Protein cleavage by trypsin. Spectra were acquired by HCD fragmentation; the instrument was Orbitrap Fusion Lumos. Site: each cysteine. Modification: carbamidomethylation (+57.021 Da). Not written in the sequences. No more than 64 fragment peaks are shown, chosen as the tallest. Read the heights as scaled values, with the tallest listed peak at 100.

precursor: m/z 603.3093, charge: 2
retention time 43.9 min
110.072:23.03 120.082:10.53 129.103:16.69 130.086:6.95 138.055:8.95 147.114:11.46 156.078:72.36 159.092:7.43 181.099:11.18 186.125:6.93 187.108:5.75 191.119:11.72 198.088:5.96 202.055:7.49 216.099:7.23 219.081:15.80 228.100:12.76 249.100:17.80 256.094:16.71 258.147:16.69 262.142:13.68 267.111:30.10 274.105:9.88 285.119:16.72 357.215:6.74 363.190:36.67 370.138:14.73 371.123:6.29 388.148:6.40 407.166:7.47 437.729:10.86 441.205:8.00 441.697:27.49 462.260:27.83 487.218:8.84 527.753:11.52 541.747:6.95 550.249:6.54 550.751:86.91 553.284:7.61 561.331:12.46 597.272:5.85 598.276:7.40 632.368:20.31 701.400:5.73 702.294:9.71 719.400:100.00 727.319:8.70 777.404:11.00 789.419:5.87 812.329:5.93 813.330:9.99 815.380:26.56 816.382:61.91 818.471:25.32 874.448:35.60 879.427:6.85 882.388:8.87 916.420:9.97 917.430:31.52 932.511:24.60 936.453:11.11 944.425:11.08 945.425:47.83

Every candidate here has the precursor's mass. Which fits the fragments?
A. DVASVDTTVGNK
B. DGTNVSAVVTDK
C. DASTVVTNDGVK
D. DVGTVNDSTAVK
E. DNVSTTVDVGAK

B fits best. Matched b and y ions: 1 for A, 12 for B, 3 for C, 1 for D and 1 for E.

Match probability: 99%
Fragment matches: y(1) 147.114, y(2) 262.142, y(3) 363.190, y(4) 462.260, y(5) 561.331, y(6) 632.368, y(7) 719.400, y(8) 818.471, y(9) 932.511, b(3) 274.105, b(4) 388.148, b(5) 487.218, y(1)-H2O 129.103, y(1)-NH3 130.086, b(3)-H2O 256.094, b(4)-H2O 370.138, b(4)-NH3 371.123, internal VSA 258.147, internal VSAV 357.215